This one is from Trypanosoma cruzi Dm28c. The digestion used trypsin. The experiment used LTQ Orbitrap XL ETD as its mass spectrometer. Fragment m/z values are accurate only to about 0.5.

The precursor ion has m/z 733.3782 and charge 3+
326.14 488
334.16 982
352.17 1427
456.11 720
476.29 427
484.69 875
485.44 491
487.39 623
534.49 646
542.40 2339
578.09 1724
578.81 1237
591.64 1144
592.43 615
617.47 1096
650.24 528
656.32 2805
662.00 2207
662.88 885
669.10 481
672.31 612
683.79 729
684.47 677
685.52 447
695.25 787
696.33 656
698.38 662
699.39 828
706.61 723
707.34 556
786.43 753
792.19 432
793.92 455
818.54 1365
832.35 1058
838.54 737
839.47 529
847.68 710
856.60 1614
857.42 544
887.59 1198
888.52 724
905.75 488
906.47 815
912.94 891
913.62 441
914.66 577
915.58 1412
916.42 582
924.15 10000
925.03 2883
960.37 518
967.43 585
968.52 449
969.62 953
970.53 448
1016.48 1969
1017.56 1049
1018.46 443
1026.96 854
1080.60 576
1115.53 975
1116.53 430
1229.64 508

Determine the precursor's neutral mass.
Mass (neutral) 2197.113 Da, computed as (m/z − 1.00728) × 3.

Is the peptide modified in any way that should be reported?
No, there is none to report.

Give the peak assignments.
- 334.16: b3-H2O
- 352.17: b3
- 487.39: y4
- 542.40: b10²⁺
- 591.64: b11²⁺
- 656.32: b12²⁺
- 662.00: y18³⁺
- 683.79: y12²⁺
- 786.43: y7
- 818.54: y15²⁺
- 832.35: b8
- 856.60: b16²⁺
- 887.59: y8
- 888.52: y8 isotope
- 912.94: b17²⁺
- 924.15: y17²⁺
- 969.62: b18²⁺ or b9
- 1016.48: y9
- 1017.56: y9 isotope
- 1026.96: b19²⁺
- 1115.53: y10
- 1116.53: y10 isotope
- 1229.64: y11

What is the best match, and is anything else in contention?
1. DVHPNPTAHNVETGLELLNK - 0.99

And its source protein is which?
Alcohol dehydrogenase 4 (TCDM_02375, V5BRQ8), residues 76 to 95.

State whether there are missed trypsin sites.
Zero.

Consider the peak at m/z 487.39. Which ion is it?
m/z 487.39 is labelled y4, which refers to the last 4 residues (LLNK), charge 1+.